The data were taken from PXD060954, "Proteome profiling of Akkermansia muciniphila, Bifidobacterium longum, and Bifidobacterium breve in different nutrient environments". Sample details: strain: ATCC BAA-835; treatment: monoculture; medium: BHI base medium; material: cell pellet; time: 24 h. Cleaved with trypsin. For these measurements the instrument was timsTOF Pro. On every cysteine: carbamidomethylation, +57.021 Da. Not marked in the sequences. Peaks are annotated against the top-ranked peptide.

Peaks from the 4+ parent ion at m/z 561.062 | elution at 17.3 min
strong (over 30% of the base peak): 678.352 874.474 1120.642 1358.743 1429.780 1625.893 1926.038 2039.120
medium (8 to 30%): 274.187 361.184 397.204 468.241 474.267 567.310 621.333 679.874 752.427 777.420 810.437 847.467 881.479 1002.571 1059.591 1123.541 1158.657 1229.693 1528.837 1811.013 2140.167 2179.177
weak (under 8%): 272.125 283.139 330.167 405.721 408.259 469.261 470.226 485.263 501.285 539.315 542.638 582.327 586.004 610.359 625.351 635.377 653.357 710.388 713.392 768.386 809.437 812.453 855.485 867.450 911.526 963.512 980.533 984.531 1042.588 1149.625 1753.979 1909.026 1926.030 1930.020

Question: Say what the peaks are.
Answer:
| m/z | ion |
|---|---|
| 361.184 | y(3) +EGR |
| 474.267 | y(4) +L |
| 621.333 | y(5) +F |
| 678.352 | y(6) +G |
| 777.420 | y(7) +V |
| 874.474 | y(8) +P |
| 1002.571 | y(9) +K |
| 1059.591 | y(10) +G |
| 1158.657 | y(11) +V |
| 1229.693 | y(12) +A |
| 1358.743 | y(13) +E |
| 679.874 | y(13)++ |
| 1429.780 | y(14) +A |
| 1528.837 | y(15) +V |
| 1625.893 | y(16) +P |
| 542.638 | y(16)+++ |
| 1753.979 | y(17) +K |
| 1811.013 | y(18) +G |
| 1926.038 | y(19) +D |
| 963.512 | y(19)++ |
| 2039.120 | y(20) +L |
| 2140.167 | y(21) +T |
| 812.453 | b(8) |
| 1909.026 | y(19)-NH3 |
| 470.226 | b(5)-H2O |
| 272.125 | int AEA |
| 330.167 | int TLD |
| 397.204 | int PVAE |
| 468.241 | int PVAEA |
| 567.310 | int PVAEAV |

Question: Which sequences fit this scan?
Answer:
1. TTLDGKPVAEAVGKPVGFLEGR	firm